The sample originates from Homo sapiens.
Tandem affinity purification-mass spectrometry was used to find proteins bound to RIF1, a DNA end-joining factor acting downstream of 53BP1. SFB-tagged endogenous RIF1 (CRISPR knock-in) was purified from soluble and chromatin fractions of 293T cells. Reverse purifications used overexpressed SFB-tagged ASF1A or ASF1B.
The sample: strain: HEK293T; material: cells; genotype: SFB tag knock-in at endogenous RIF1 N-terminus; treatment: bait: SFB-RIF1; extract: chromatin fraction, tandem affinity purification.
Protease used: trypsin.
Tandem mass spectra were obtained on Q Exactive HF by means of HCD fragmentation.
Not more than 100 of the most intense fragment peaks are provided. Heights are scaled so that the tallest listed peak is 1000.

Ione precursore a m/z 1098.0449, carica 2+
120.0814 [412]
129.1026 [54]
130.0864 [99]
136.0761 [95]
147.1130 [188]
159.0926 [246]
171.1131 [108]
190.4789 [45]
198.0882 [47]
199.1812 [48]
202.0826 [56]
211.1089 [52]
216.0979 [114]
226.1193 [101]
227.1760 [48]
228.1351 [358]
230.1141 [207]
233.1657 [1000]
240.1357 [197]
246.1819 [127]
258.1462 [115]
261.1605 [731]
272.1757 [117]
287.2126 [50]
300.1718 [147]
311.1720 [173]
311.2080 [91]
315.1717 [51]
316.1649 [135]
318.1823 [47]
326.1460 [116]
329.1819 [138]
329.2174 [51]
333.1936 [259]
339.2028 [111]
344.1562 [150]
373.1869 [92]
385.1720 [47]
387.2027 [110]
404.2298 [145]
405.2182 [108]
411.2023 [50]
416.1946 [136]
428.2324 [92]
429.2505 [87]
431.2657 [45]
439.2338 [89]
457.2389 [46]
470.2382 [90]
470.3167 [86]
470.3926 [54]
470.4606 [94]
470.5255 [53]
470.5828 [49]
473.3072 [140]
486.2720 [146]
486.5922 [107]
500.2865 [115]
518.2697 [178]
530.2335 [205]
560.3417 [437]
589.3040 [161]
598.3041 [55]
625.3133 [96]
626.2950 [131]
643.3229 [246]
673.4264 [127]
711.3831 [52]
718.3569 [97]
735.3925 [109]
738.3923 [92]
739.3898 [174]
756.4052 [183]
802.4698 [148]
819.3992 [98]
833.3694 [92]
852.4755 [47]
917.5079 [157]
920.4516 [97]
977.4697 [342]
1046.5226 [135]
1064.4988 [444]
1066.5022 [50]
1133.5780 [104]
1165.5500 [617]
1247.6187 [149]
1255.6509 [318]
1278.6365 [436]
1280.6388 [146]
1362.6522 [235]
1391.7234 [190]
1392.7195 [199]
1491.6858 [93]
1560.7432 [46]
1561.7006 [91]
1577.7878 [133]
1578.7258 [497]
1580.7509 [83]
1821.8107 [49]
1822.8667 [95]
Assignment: FIIGSVSEDNSEDEISNLVK
Chance of being right: 0.99
Close rivals: nothing close
Mods: none
Molecular formula: C94H151N23O37
Monoisotopic mass: 2194.0641 Da
Precursor error: +5.1 ppm
Matched intensity: 34%
Cleavages seen: 14 of 19
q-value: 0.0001
Source protein: Acetyl-CoA carboxylase 1 (ACACA, Q13085)
Location: 19-38
Species: Homo sapiens
Precursor neutral mass: 2194.075 Da
Order not shown by the fragments: F1-I2, I3-G4, S5-V6, S11-E12, N17-L18
Fragment assignments:
- 233.1657: a2
- 261.1605: b2
- 1578.7258: y14
- 560.3417: y5
- 120.0814: immonium F
- 1362.6522: y12
- 240.1357: internal IGS-18
- 147.1130: y1
- 917.5079: y8
- 1247.6187: y11
- 802.4698: y7
- 473.3072: y4
- 673.4264: y6
- 246.1819: y2
- 500.2865: b5-18
- 258.1462: internal IGS
- 1133.5780: y10
- 130.0864: y1-17
- 1491.6858: y13
- 1561.7006: y14-17
- 129.1026: y1-18
- 431.2657: b4